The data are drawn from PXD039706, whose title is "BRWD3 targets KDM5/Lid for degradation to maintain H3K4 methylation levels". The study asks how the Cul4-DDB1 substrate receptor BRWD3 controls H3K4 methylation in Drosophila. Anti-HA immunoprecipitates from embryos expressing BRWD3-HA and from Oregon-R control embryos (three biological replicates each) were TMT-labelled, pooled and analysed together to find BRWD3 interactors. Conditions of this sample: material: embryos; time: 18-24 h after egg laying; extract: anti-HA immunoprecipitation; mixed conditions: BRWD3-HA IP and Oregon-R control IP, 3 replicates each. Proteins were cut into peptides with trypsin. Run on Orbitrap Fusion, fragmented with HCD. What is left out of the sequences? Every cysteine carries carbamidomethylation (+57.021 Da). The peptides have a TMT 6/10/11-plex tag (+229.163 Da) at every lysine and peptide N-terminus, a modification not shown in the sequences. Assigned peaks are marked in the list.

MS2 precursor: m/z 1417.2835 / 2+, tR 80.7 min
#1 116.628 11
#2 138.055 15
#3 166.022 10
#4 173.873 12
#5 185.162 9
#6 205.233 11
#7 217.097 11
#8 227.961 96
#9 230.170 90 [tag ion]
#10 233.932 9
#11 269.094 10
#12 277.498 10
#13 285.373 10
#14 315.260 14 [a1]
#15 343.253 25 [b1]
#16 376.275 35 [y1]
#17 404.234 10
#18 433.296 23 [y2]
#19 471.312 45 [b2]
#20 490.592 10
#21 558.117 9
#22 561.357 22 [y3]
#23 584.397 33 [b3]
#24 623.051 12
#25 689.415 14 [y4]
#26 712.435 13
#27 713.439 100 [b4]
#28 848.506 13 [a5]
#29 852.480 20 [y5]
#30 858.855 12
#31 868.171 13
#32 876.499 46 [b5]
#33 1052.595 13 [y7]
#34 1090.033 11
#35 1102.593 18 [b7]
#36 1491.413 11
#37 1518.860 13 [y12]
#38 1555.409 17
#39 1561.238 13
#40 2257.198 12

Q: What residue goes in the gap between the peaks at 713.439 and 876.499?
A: The step is 163.060; tyrosine (Y) has residue mass 163.063 and matches it.

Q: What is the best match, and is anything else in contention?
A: LQLEYPEVNGAPIQSIYQQGK
Match probability: 99%

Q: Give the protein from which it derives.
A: Female sterile (1) M3 (fs(1)M3, Q9W451), residues 1300 to 1320.